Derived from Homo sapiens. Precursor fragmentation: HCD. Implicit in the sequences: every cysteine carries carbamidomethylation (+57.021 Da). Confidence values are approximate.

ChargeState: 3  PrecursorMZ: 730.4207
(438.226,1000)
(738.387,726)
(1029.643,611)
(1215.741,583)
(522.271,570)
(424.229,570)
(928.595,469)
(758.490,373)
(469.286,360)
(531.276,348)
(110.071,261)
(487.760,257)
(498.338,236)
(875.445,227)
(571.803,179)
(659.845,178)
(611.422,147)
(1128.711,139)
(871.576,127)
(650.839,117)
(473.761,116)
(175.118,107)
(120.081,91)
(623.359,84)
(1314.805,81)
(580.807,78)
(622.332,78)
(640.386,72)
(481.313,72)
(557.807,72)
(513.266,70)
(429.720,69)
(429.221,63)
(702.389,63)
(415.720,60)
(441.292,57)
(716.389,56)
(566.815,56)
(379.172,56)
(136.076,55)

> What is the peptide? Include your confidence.
RIAQPGDHVSVTGIFLPILR (99%)

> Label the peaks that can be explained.
  110.071 Imm-H
  120.081 Imm-F
  175.118 y1
  429.221 b8-18^2+
  438.226 b8^2+
  441.292 a4
  469.286 b4
  481.313 y4-17
  487.760 b9^2+
  498.338 y4
  522.271 b10-18^2+
  531.276 b10^2+
  571.803 b11-18^2+
  580.807 b11^2+
  611.422 y5
  622.332 b12-18^2+
  623.359 b6
  650.839 b13-18^2+
  659.845 b13^2+
  716.389 b14^2+
  738.387 b7
  758.490 y6
  871.576 y7
  875.445 b8
  928.595 y8
  1029.643 y9
  1128.711 y10
  1215.741 y11
  1314.805 y12

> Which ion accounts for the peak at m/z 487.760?
m/z 487.760 is identified as b9^2+, representing the first 9 residues (RIAQPGDHV), charge 2+.

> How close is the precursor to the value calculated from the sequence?
Error in ppm: -3.6 (calculated m/z 730.4233).